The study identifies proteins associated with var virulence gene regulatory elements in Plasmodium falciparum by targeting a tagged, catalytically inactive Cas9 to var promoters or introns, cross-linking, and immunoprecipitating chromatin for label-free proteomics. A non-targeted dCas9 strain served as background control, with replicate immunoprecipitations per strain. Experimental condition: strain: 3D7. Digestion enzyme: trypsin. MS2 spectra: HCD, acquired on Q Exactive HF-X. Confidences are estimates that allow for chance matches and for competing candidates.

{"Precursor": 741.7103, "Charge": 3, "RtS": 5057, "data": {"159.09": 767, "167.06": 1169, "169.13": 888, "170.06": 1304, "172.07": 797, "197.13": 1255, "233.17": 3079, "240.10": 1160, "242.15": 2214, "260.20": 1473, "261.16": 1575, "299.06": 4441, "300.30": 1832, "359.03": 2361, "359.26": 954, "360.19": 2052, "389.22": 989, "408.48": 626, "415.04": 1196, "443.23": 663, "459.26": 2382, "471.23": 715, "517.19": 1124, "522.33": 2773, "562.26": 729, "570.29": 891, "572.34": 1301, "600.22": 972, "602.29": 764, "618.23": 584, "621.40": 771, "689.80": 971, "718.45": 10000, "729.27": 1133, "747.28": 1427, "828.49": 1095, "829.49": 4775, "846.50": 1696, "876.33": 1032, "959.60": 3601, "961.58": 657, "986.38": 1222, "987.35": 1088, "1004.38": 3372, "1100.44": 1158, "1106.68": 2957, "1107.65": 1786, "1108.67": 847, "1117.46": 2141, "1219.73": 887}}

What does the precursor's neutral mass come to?
2222.109 Da. Working: subtract the proton mass 1.00728 from the m/z, then multiply by 3.

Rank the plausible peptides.
1. NGSEETEEQLFIQPVYVLK (confidence 99%)

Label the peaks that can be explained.
y6 718.45, y7-NH3 829.49, y8 959.60, b9 1004.38, LF-CO internal 233.17, y9 1106.68, y4 522.33, PVYV internal 459.26, QL internal 242.15, b10 1117.46, PVY internal 360.19, y7 846.50, LF internal 261.16, y2 260.20, b7 747.28, PVYVL internal 572.34, PV internal 197.13, b9-H2O 986.38, b10-NH3 1100.44, b7-H2O 729.27, b5 517.19, b9-NH3 987.35, b8 876.33, QLF internal 389.22, b6-H2O 600.22, y3 359.26, PV-CO internal 169.13, y10 1219.73, b2 172.07, y5 621.40, b6 618.23

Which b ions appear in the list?
b2, b5, b6, b7, b8, b9 and b10.